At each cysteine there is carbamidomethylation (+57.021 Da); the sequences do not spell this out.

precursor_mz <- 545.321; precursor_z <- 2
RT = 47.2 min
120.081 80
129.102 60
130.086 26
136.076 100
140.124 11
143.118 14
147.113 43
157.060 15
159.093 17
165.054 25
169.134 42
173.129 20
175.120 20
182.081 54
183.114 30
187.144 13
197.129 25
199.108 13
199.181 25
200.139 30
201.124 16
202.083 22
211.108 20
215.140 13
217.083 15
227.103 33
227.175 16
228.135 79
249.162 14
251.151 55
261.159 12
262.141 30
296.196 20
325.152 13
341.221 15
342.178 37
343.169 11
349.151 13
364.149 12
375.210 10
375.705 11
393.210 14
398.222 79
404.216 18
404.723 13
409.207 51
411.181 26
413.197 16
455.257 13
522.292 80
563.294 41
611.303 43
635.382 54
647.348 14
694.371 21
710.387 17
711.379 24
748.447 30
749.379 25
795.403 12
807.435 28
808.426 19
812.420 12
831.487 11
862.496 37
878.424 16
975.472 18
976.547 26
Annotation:
  120.081 F immonium
  129.102 y1-H2O
  130.086 y1-NH3
  147.113 y1
  200.139 a2
  211.108 b2-NH3
  228.135 b2
  262.141 y2
  325.152 b3-NH3
  341.221 NLI internal
  342.178 b3
  409.207 y3
  455.257 b4
  522.292 y4
  635.382 y5
  748.447 y6
  862.496 y7
  976.547 y8
Top candidate: LNNLILFDK (prob. 0.99)
Mods: none
Formula: C51H84N12O14
Intensity explained: 38%
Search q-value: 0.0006

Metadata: Cysts and early stolons lysed, reduced/alkylated, proteolytically digested and cleaned up; label-free LC-MS/MS on an Orbitrap instrument; data processed in Proteome Discoverer. Sample conditions: organism: Turritopsis sp; material: cyst; treatment: mechanical injury. Peptides were produced with trypsin as the protease. The spectra come from LTQ Orbitrap, and fragmentation was by HCD.